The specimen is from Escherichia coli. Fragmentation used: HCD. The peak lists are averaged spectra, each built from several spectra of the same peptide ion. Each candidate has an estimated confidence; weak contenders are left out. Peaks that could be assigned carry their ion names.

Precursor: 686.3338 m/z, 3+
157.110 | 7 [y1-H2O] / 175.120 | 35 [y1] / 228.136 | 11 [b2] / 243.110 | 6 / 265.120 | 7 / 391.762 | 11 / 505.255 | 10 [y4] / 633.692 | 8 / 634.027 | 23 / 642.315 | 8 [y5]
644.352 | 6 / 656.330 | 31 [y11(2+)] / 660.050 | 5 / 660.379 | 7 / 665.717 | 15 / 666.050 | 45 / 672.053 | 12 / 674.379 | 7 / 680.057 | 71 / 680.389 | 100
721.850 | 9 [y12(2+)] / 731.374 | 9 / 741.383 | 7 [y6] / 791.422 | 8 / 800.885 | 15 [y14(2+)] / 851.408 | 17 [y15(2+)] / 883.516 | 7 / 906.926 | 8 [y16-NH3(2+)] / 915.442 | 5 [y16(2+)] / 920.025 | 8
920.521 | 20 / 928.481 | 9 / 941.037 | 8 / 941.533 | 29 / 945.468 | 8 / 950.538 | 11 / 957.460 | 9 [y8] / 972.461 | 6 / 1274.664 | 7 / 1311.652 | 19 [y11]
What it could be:
#1 INQTSAMPEKTDVHWSGR (0.99)
Theoretical neutral mass: 2055.9796 Da
Explained intensity: 30%
Source protein: tRNA-dihydrouridine(20/20a) synthase (dusA, P32695)
Position in protein: 10-27
Taxon: Escherichia coli
Residues whose order the peaks leave open: I1-N2, S5-A6, P8-K10, T11-D12, W15-G17